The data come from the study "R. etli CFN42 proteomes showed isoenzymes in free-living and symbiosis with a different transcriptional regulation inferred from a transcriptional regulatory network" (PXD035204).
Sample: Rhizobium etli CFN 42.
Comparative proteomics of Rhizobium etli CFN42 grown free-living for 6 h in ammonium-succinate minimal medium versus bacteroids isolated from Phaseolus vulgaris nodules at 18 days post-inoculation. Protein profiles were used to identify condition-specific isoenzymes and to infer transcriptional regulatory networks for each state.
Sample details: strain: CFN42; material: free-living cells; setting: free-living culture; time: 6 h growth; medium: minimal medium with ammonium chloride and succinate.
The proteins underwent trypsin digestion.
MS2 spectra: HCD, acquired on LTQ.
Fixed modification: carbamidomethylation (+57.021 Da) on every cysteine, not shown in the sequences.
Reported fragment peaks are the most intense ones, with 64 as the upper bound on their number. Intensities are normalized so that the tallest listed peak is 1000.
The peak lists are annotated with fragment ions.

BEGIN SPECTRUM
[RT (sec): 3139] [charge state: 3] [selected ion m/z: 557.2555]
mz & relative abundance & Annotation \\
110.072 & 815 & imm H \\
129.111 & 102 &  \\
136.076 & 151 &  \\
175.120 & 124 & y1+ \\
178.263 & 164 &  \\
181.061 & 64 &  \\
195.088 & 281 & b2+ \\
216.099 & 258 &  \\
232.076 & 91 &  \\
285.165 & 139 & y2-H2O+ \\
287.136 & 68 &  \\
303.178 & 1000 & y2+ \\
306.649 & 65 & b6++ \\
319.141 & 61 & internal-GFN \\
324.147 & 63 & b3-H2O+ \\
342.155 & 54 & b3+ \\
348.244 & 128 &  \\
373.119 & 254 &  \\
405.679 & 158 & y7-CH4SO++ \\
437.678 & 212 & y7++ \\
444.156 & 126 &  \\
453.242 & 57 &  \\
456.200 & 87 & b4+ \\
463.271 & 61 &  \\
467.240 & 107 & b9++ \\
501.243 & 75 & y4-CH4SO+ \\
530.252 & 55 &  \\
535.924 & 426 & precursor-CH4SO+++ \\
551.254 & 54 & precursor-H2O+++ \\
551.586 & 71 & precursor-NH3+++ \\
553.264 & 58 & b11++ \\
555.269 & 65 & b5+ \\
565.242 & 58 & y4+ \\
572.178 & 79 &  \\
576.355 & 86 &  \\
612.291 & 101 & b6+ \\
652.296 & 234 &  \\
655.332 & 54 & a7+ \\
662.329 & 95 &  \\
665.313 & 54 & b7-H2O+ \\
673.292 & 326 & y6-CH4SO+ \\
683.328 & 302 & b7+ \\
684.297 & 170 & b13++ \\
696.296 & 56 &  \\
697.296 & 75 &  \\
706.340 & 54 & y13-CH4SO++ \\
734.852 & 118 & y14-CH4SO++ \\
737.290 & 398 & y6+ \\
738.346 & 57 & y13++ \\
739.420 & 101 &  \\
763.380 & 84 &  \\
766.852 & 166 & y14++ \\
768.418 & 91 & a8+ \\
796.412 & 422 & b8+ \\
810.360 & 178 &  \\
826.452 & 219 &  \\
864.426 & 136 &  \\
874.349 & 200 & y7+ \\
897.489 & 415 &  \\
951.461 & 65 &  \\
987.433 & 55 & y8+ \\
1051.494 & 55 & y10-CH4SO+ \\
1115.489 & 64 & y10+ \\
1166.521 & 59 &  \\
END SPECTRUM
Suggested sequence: HGFNVGALHGDM(ox)DQR
Match confidence: 99%
Elemental formula: C69H104N24O23S; Theoretical neutral mass: 1668.7427 Da; Precursor error: +1.2 ppm; Explained intensity: 66%; Taxon: Rhizobium etli; Order not shown by the fragments: G10-D11, M12-D13